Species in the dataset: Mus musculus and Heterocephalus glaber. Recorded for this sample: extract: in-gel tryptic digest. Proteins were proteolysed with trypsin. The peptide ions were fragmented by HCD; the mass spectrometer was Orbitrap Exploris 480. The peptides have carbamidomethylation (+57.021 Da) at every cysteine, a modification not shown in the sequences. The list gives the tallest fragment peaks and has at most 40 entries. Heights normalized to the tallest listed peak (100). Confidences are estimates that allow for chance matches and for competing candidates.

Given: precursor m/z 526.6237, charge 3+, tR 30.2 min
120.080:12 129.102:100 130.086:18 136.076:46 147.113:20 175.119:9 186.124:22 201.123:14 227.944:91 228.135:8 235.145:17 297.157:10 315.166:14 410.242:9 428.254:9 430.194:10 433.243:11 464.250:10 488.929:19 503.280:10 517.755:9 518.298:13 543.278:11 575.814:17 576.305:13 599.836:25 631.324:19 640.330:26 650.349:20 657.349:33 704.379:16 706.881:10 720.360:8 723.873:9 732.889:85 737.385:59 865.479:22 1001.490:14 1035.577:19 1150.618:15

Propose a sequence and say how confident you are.
IGKEN(deam)GLKSFEQVK, 99%

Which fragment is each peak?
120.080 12 imm. F
129.102 100 y1-H2O
130.086 18 y1-NH3
136.076 46 none
147.113 20 y1
175.119 9 none
186.124 22 int GK
201.123 14 none
227.944 91 none
228.135 8 int QV
235.145 17 none
297.157 10 int GKE-H2O
315.166 14 int GKE
410.242 9 b4-H2O
428.254 9 b4
430.194 10 int GKEN(deam)
433.243 11 y7(2+)
464.250 10 none
488.929 19 y13(3+)
503.280 10 y4
517.755 9 none
518.298 13 y9(2+)
543.278 11 b5
575.814 17 y10(2+)
576.305 13 none
599.836 25 none
631.324 19 y11-H2O(2+)
640.330 26 y11(2+)
650.349 20 y5
657.349 33 none
704.379 16 y12(2+)
706.881 10 none
720.360 8 y6-NH3
723.873 9 y13-H2O(2+)
732.889 85 y13(2+)
737.385 59 y6
865.479 22 y7
1001.490 14 none
1035.577 19 y9
1150.618 15 y10